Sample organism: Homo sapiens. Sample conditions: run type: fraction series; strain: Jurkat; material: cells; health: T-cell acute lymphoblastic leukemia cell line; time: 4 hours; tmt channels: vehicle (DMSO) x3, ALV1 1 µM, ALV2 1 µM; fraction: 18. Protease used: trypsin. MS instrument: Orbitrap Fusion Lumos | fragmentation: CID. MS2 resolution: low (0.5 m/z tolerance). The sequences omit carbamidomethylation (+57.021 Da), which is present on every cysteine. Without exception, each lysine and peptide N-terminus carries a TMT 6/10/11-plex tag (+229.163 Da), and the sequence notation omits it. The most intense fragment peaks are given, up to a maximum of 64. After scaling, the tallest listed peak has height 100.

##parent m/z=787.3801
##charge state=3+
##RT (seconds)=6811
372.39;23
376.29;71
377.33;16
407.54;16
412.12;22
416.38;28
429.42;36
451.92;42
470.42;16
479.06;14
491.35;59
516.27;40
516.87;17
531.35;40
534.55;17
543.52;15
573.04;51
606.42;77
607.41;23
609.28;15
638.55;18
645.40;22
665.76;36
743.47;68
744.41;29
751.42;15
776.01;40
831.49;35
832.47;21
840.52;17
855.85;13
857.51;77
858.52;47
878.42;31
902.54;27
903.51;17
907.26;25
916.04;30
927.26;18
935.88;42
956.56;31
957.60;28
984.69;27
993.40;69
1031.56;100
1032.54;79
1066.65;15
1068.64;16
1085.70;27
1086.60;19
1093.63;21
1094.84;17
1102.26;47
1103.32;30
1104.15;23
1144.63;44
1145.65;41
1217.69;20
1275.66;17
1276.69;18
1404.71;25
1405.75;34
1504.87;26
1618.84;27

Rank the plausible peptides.
GEDNWAELMEVNHDDK (confidence 99%)

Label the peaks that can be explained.
1031.56 [b7] | 1032.54 [b7 13C] | 857.51 [y5] | 606.42 [y3] | 376.29 [y1] | 993.40 [b15 2+] | 743.47 [y4] | 491.35 [y2] | 573.04 [b8 2+ or y12 3+] | 1144.63 [b8] | 935.88 [b14 2+] | 531.35 [b3] | 429.42 [y5 2+] | 665.76 [y9 2+] | 831.49 [b5] | 956.56 [y6] | 744.41 [y4 13C] | 416.38 [b2] | 902.54 [b6] | 1085.70 [y7] | 1404.71 [b10] | 607.41 [y3 13C] | 372.39 [y4 2+] | 645.40 [b4] | 832.47 [b5 13C] | 1086.60 [y7 13C] | 638.55 [b9 2+] | 1275.66 [b9] | 840.52 [y5-NH3] | 903.51 [b6 13C] | 1068.64 [y7-NH3] | 377.33 [y1 13C] | 543.52 [y7 2+] | 609.28 [y8 2+] | 479.06 [y6 2+]

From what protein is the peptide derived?
Ankyrin repeat domain-containing protein 13A (ANKRD13A, Q8IZ07), residues 180 to 195.

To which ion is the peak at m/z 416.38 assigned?
m/z 416.38 corresponds to b2, i.e. the first 2 residues (GE), charge 1+.

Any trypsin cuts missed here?
No missed cleavages.

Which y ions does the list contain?
y1, y2, y3, y4, y5, y6, y7, y8 and y9.